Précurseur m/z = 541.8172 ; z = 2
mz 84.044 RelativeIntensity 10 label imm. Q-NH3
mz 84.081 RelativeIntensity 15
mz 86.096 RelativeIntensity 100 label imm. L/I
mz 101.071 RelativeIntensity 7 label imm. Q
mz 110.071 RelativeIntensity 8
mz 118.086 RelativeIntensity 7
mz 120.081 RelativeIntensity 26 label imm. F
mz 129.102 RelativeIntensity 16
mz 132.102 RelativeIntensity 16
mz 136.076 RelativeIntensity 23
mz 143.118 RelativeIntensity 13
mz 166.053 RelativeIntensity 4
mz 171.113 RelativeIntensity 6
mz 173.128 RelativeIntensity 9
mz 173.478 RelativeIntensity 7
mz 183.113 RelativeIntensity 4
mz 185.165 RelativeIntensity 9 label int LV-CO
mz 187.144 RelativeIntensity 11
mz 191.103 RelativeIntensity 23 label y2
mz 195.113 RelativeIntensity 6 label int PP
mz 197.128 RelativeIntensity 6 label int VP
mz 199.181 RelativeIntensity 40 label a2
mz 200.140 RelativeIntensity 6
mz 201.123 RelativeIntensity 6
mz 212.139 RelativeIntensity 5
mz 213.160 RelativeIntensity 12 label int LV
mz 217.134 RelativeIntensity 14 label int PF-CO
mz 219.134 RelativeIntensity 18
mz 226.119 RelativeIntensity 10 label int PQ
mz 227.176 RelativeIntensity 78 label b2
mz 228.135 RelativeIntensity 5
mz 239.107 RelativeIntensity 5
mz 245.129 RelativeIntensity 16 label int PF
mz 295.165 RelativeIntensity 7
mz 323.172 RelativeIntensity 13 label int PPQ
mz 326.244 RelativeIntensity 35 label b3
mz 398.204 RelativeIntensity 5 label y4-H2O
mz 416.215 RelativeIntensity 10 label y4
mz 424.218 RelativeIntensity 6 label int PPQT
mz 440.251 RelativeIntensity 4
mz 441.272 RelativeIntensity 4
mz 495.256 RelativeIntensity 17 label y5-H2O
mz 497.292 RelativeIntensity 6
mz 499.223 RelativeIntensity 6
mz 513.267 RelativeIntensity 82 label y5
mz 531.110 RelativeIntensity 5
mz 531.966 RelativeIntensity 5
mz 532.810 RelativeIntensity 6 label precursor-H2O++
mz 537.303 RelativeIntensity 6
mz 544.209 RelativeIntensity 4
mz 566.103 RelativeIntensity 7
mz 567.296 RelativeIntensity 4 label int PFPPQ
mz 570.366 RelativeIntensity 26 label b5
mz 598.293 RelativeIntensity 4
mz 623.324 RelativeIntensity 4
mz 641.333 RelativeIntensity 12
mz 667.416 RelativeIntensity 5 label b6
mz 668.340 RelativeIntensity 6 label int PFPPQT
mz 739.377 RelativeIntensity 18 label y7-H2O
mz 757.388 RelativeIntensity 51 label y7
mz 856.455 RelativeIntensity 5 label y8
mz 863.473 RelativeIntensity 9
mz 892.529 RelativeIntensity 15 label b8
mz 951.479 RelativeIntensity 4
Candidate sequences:
- ILVPFPPQTA (confident)
PTMs: none
Cleavages seen: 5 of 9
Protein: DNA-directed RNA polymerase III subunit RPC5 (POLR3E, Q9NVU0)
Neutral mass: 1081.620 Da
Residues the ladder does not order: P4-F5, P7-Q8, T9-A10

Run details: Sample species: Homo sapiens. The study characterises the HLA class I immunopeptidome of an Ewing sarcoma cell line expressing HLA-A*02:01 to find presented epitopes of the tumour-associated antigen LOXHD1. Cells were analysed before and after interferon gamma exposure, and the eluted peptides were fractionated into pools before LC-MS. The sample: run type: fraction series; strain: SK-N-MC expressing HLA-A*02:01; material: cells; health: Ewing sarcoma; treatment: interferon gamma; dose: 100 IU/mL; time: 24 h; extract: HLA class I peptides (bb7.2 immunoprecipitation); fraction: 4. The peptides were analyzed without enzymatic digestion. Recorded with HCD fragmentation (instrument: Orbitrap Fusion).